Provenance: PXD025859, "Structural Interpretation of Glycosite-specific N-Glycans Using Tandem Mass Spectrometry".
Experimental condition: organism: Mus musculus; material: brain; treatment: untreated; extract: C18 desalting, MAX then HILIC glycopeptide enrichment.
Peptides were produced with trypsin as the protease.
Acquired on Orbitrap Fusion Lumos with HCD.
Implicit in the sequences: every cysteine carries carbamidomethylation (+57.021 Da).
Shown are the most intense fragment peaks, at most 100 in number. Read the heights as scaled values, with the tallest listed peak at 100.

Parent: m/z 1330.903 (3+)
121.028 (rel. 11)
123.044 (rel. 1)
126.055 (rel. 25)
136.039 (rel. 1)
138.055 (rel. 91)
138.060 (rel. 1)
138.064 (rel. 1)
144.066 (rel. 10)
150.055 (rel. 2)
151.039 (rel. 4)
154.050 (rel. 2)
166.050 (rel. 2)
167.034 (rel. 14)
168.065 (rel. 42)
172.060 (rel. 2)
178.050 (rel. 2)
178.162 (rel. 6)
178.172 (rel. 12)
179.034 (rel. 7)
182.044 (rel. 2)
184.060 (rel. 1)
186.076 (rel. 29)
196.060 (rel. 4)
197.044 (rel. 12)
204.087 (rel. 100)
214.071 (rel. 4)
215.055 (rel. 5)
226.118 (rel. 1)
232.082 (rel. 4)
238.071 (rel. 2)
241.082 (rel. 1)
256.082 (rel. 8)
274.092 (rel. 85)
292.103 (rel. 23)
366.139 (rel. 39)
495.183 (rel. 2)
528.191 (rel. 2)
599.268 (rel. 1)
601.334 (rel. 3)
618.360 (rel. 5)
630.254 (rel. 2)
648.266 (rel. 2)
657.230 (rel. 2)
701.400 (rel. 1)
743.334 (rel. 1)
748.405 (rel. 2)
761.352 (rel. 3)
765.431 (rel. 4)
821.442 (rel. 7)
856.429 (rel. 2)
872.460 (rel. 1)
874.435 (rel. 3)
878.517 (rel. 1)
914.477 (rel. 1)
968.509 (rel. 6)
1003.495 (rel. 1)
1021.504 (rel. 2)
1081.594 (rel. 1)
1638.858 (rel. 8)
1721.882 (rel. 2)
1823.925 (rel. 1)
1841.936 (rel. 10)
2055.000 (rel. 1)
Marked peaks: {"HexNAc fragment": 138.06, "HexNAc fragment": 144.07, "HexNAc-2H2O": 168.07, "HexNAc-H2O": 186.08, "HexNAc": 204.09, "NeuAc-H2O": 274.09, "NeuAc": 292.10, "HexHexNAc": 366.14, "Hex2HexNAc": 528.19, "y5-NH3": 601.33, "y5": 618.36, "b6-H2O": 630.25, "b6": 648.27, "HexHexNAcNeuAc": 657.23, "b7-H2O": 743.33, "y6-NH3": 748.41, "b7": 761.35, "y6": 765.43, "b8-H2O": 856.43, "b8": 874.44, "y7": 878.52, "b9-H2O": 1003.50, "b9": 1021.50, "Y0": 1638.86, "Y1": 1841.94}
Best hit: MTQESALIFPFLNK plus an N-glycan near 2352 Da; its composition is open
ID confidence: probable, 90%
Also possible: nothing close